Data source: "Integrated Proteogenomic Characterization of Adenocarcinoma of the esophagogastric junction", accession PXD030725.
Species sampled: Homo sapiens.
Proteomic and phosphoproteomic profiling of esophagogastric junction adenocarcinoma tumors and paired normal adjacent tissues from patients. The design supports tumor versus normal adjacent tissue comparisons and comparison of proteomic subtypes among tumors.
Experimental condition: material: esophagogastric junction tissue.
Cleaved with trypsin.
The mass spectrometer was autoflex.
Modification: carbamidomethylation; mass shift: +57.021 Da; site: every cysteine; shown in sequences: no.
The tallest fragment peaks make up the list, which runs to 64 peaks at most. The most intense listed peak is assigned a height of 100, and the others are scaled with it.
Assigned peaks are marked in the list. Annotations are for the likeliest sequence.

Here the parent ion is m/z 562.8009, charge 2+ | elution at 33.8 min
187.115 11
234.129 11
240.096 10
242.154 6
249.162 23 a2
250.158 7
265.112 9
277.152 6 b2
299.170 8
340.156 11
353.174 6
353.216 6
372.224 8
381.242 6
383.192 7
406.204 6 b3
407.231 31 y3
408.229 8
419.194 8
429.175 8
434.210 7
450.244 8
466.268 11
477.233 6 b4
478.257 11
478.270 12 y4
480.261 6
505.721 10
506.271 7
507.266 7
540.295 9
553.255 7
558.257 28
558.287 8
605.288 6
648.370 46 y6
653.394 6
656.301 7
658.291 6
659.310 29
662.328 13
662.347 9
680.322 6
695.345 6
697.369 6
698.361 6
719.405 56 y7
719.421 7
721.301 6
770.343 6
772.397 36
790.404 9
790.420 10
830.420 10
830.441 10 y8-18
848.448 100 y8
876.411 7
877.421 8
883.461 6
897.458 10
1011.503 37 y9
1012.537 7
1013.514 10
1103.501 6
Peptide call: IYEAGLAPYK (firm)
Mods: none
Formula: C54H81N11O15
Monoisotopic mass: 1123.5914 Da
Precursor mass error: -3.7 ppm
Matched intensity: 41%
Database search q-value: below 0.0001
Protein match: Lactotransferrin (LTF, P02788)
Location: 83-92
Organism: Homo sapiens